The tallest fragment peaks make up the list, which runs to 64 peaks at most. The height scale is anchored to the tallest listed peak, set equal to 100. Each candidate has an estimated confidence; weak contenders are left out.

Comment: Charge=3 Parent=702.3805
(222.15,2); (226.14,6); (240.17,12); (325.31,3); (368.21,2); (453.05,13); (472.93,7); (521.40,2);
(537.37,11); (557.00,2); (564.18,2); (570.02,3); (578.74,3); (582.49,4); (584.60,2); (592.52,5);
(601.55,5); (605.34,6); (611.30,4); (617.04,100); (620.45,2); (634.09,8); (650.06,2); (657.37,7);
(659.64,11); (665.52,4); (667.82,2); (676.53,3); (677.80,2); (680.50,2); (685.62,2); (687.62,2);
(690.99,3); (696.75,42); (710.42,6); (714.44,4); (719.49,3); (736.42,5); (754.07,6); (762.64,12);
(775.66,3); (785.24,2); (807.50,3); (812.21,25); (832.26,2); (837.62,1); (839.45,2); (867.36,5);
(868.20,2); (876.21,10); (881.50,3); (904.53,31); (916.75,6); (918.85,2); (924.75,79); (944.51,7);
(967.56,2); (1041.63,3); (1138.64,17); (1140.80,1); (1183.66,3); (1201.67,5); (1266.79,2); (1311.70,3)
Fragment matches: 537.37 is y5, 665.52 is y6, 736.42 is y7, 807.50 is y8, 904.53 is y9, 453.05 is y9++, 1041.63 is y10, 1138.64 is y11, 570.02 is y11++, 1266.79 is y12, 634.09 is y12++, 762.64 is y14++, 812.21 is y15++, 876.21 is y16++, 924.75 is y17++, 617.04 is y17+++, 659.64 is y18+++, 582.49 is b5, 710.42 is b6, 839.45 is b7, 967.56 is b8, 1201.67 is b10, 601.55 is b10++, 325.31 is y3-H2O, 719.49 is y7-NH3, 240.17 is b2-H2O, 1183.66 is b10-H2O, 676.53 is b12-H2O++, 696.75 is p-H2O+++
Interpretation: EKPQVQEKPHPAAQPPAPR, 99%
Modifications: none
Chemical formula: C93H149N29O27
Calculated monoisotopic mass: 2104.1178 Da
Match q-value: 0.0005
Source protein: Zyxin (ZYX, A0A6J0VI19)
Position in protein: 331-349
Protein's organism: Pogona vitticeps

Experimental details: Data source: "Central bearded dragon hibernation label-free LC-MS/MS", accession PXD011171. In terms of species, the sample is from Pogona vitticeps. The study profiles transcriptome and proteome changes across the hibernation season in a reptile, the central bearded dragon. Brain, heart and skeletal muscle were taken from three male animals per time point; proteomics compared late hibernation with 2 months post-arousal using label-free quantification. Proteins were proteolysed with trypsin. Spectra were acquired on Orbitrap Fusion Lumos. Fragment masses are of low resolution, good to about 0.5 m/z.